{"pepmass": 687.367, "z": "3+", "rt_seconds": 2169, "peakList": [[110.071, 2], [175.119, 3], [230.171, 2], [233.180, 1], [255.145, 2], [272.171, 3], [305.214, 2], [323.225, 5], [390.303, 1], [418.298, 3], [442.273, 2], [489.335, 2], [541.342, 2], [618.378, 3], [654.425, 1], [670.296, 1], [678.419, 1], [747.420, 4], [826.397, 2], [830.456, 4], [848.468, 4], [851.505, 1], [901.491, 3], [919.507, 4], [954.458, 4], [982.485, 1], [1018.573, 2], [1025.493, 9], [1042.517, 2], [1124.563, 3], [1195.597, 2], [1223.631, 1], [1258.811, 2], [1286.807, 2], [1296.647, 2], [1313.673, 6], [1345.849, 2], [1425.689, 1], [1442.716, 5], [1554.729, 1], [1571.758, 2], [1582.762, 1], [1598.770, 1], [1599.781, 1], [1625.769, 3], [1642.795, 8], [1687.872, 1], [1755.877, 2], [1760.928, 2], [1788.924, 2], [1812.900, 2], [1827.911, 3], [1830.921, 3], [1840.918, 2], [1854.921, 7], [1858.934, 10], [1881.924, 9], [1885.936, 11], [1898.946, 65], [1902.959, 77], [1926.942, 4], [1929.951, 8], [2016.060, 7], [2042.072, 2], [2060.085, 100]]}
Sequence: [TMTpro]-IAEETAVAQRPGC[Carbamidomethyl]TPR
How sure: 0.99
PTMs: a TMTpro tag on the N-terminus and carbamidomethylation on C13
Share of listed intensity explained: 45%
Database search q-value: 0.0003
Protein: Golgin subfamily A member 1 (Golga1, A6JEW1)
Observed mass: 2059.079 Da
Matched peaks: y1 = 175.119 | y2-NH3 = 255.145 | y2 = 272.171 | cleaved tag = 305.214 | a1 = 390.303 | b1 = 418.298 | b2 = 489.335 | b3 = 618.378 | y6-NH3 = 670.296 | b4 = 747.420 | y7-NH3 = 826.397 | b5-H2O = 830.456 | b5 = 848.468 | b6-H2O = 901.491 | b6 = 919.507 | y8-NH3 = 954.458 | b7 = 1018.573 | y9-NH3 = 1025.493 | y9 = 1042.517 | y10-NH3 = 1124.563 | y11-NH3 = 1195.597 | y12-NH3 = 1296.647 | y12 = 1313.673 | y13-NH3 = 1425.689 | y13 = 1442.716 | y14-NH3 = 1554.729 | y14 = 1571.758 | y15-NH3 = 1625.769 | y15 = 1642.795 | b13 = 1687.872 | a14 = 1760.928 | b14 = 1788.924 | prec = 2060.085

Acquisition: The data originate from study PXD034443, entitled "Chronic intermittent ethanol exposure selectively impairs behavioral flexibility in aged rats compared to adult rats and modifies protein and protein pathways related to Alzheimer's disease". The sample was sourced from Rattus norvegicus. The proteins were cleaved with trypsin. Source instrument: Q Exactive HF.